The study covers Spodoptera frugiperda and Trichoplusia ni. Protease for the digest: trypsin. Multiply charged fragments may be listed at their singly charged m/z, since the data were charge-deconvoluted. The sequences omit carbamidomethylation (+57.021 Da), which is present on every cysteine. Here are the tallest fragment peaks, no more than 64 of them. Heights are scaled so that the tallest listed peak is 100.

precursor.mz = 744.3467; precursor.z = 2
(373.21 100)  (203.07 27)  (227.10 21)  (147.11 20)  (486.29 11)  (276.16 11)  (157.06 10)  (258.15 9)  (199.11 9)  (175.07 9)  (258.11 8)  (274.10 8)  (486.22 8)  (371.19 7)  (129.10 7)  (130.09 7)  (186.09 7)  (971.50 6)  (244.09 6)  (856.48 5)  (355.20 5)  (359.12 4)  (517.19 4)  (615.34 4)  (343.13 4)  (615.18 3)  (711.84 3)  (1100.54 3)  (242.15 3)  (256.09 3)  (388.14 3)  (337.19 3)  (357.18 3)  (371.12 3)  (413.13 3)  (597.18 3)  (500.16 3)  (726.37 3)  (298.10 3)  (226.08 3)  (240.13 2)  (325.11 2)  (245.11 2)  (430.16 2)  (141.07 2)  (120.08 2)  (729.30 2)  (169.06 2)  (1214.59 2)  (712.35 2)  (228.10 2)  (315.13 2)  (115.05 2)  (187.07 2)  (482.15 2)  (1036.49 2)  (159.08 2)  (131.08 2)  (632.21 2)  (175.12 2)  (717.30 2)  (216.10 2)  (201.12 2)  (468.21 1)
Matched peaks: y1-H2O+ 129.10 | y1-NH3+ 130.09 | y1+ 147.11 | internal DA-CO 159.08 | a2+ 175.07 | internal AN 186.09 | internal DA 187.07 | internal PE-CO 199.11 | b2+ 203.07 | internal NE-CO 216.10 | internal NE-H2O 226.08 | internal PE 227.10 | internal LQ 242.15 | internal NE 244.09 | b3-H2O+ 256.09 | internal QE 258.11 | y2-H2O+ 258.15 | b3+ 274.10 | y2+ 276.16 | internal ANE 315.13 | y3-H2O+ 355.20 | internal DLQ 357.18 | internal NED 359.12 | b4-NH3+ 371.12 | internal LQE 371.19 | y3+ 373.21 | b4+ 388.14 | internal DANE 430.16 | internal EDLQ 486.22 | y4+ 486.29 | b5-NH3+ 500.16 | b5+ 517.19 | b6+ 632.21 | y6-NH3+ 726.37 | y7+ 856.48 | y8+ 971.50 | y9+ 1100.54 | y10+ 1214.59
Peptide: SDANEDLQEIPEK
How sure: high, 99%
Mods: none
Elemental formula: C61H98N16O27
Precursor mass error: +0.1 ppm
Bond coverage: 9 of 12
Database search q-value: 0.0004